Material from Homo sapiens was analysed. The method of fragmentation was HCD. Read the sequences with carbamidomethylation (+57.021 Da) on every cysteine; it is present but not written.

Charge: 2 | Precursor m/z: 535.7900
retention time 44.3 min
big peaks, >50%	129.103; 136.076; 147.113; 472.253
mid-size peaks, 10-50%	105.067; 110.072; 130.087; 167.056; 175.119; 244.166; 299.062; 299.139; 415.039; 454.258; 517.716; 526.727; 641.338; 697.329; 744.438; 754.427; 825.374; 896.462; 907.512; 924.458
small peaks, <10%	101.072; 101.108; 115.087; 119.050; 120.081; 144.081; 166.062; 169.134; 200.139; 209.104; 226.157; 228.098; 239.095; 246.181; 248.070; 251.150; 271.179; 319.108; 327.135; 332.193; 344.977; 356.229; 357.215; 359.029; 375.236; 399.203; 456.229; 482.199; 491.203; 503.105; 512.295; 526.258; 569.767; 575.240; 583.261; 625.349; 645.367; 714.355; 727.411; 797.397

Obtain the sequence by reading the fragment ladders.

The precursor at m/z 535.7900 with charge 2+ has a neutral mass of 1069.565 Da.

The y-ion series, read from the C-terminus, with a start of 19.018 (water plus a proton):
y1 147.113: +128.095 = K
y2 246.181: +99.068 = V
y(n) 645.367: +399.186 = an unassigned stretch
y(n) 744.438: +99.071 = V
y(n) 907.512: +163.074 = Y
End of the y ladder to MH+: 163.06 = Y

b fragments, read from the N-terminus, starting with one proton (1.007):
b2 327.135: +326.128 = a gap consistent with Y + Y
b(n) 697.329: +370.194 = an unassigned stretch
b(n) 924.458: +227.129 = a gap that fits A + R, or L/I + N, or Q + V (order open)
Final b -> MH+ less water: 128.10 = K

b 697.329 plus y 645.367 differs from the neutral mass plus two protons by 271.12 = a gap that fits D + R (order open)
b 697.329 plus y 246.181 differs from the neutral mass plus two protons by 128.07 = Q

So far the sequence reads YYV(271.12 Da)QVK, with masses in place of the unread parts.

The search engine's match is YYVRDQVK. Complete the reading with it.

271.12 Da is RD, whose residues add up to 271.128.
Peptide mass: 1069.556 Da (calculated).

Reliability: 90%
Peak identities: 101.072 imm. Q; 101.108 imm. K; 129.103 y1-H2O; 130.087 y1-NH3; 136.076 imm. Y; 147.113 y1; 246.181 y2; 299.139 a2; 327.135 b2; 356.229 y3-H2O; 357.215 y3-NH3; 454.258 y7++; 645.367 y5; 697.329 b5; 727.411 y6-NH3; 744.438 y6; 896.462 a7; 907.512 y7; 924.458 b7